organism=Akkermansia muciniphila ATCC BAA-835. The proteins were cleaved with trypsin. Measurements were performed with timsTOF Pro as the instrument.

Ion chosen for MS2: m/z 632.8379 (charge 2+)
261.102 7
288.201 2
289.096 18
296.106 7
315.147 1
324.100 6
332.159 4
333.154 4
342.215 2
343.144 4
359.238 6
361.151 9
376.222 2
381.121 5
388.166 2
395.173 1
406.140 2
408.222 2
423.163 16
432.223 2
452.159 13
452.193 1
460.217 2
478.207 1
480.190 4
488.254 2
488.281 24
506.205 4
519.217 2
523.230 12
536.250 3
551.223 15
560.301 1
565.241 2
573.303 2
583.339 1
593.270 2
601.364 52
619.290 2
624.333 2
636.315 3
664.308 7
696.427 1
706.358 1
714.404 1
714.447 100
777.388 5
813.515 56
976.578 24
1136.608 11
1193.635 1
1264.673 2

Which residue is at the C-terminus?
R = arginine.

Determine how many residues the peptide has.
Its length is 11 residues.

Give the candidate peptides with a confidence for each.
AGC(cam)YVLIEALR
ID confidence: 99%
Could also be: -

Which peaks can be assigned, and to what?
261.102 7 a_3
288.201 2 y_2
289.096 18 b_3
296.106 7 internal C(cam)Y-CO
315.147 1 ?
324.100 6 internal C(cam)Y
332.159 4 ?
333.154 4 ?
342.215 2 y_3-NH3
343.144 4 ?
359.238 6 y_3
361.151 9 ?
376.222 2 internal YVL
381.121 5 internal GC(cam)Y
388.166 2 ?
395.173 1 ?
406.140 2 ?
408.222 2 ?
423.163 16 ?
432.223 2 ?
452.159 13 b_4
452.193 1 ?
460.217 2 ?
478.207 1 ?
480.190 4 internal GC(cam)YV
488.254 2 ?
488.281 24 y_4
506.205 4 ?
519.217 2 ?
523.230 12 a_5
536.250 3 internal C(cam)YVL
551.223 15 b_5
560.301 1 ?
565.241 2 ?
573.303 2 ?
583.339 1 ?
593.270 2 ?
601.364 52 y_5
619.290 2 ?
624.333 2 ?
636.315 3 a_6
664.308 7 b_6
696.427 1 ?
706.358 1 ?
714.404 1 ?
714.447 100 y_6
777.388 5 b_7
813.515 56 y_7
976.578 24 y_8
1136.608 11 y_9
1193.635 1 y_10
1264.673 2 parent

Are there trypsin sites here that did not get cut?
It has none.

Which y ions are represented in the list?
y2, y3, y4, y5, y6, y7, y8, y9 and y10.